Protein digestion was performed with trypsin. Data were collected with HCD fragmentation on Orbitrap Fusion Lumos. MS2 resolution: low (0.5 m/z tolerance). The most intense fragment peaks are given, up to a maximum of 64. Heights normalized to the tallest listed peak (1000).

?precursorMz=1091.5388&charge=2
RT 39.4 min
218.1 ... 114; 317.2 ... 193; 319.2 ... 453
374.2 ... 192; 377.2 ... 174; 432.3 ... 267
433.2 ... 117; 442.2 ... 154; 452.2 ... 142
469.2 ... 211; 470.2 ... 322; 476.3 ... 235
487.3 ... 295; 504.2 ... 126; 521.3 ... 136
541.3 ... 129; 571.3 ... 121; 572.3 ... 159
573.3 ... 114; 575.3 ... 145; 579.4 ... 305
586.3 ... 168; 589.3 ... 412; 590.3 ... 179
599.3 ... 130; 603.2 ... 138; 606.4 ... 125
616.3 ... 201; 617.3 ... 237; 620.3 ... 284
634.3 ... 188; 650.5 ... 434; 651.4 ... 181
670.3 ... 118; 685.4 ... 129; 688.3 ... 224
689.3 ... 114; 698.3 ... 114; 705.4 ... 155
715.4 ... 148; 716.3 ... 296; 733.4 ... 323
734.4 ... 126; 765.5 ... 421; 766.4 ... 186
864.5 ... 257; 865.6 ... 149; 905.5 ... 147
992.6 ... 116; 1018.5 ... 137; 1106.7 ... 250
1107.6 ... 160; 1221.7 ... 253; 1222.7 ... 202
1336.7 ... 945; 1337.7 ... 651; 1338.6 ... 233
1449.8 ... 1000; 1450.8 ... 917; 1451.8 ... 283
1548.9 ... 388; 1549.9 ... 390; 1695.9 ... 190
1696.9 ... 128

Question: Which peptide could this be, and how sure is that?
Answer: LGSNDFVIDDNQVDAFITAK
Probability: 0.99
Lower-ranked matches: none

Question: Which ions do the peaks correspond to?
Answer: 218.1 -> y2; 319.2 -> y3; 432.3 -> y4; 579.4 -> y5; 650.5 -> y6; 765.5 -> y7; 864.5 -> y8; 992.6 -> y9; 1106.7 -> y10; 1221.7 -> y11; 1336.7 -> y12; 1449.8 -> y13; 1548.9 -> y14; 1695.9 -> y15; 487.3 -> b5; 634.3 -> b6; 733.4 -> b7; 469.2 -> b5-H2O; 470.2 -> b5-NH3; 616.3 -> b6-H2O; 617.3 -> b6-NH3; 715.4 -> b7-H2O; 716.3 -> b7-NH3; 606.4 -> a6; 705.4 -> a7; 651.4 -> y6 M+1; 734.4 -> b7 M+1; 766.4 -> y7 M+1; 865.6 -> y8 M+1; 1107.6 -> y10 M+1; 1222.7 -> y11 M+1; 1337.7 -> y12 M+1; 1450.8 -> y13 M+1; 1549.9 -> y14 M+1; 1696.9 -> y15 M+1